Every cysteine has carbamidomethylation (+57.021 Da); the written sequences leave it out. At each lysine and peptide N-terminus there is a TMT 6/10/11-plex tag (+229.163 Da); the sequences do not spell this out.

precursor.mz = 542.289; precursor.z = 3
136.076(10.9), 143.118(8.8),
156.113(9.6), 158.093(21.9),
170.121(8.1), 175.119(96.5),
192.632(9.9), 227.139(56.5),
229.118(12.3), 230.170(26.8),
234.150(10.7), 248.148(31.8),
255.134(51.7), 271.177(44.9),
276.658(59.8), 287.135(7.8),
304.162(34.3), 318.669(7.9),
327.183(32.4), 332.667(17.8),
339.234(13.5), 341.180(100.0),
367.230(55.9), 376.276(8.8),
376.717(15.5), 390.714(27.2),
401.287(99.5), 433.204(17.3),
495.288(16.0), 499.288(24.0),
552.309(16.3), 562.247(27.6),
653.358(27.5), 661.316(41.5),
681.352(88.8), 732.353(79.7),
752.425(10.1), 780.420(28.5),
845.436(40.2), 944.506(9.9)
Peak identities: 175.119 is y1, 304.162 is y2, 433.204 is y3, 562.247 is y4, 661.316 is y5, 732.353 is y6, 845.436 is y7, 944.506 is y8, 367.230 is b1, 495.288 is b2, 248.148 is b2^2+, 552.309 is b3, 276.658 is b3^2+, 681.352 is b4, 341.180 is b4^2+, 780.420 is b5, 390.714 is b5^2+, 158.093 is y1-NH3, 287.135 is y2-NH3, 332.667 is b4-NH3^2+, 339.234 is a1, 653.358 is a4, 752.425 is a5, 229.118 is int. EV, 230.170 is intact tag
Peptide matches:
#1 HQGEVLAVEEER (prob. 0.99)
Modified residues: only the fixed ones | Elemental formula: C66[13C]4H114N19[15N]O24 | Monoisotopic mass: 1623.8419 Da | Backbone bonds with an ion: 11 of 11 | From protein: Pleckstrin homology-like domain family B member 1 (Phldb1, Q6PDH0) | Location: 714-725 | Neutral mass: 1623.845 Da

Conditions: The analysed material came from Mus musculus. Sample conditions: material: spinal cord, Triton X-100 insoluble fraction; extract: 0.5% Triton X-100 insoluble fraction. Digestion: trypsin. Measured on Orbitrap Fusion Lumos.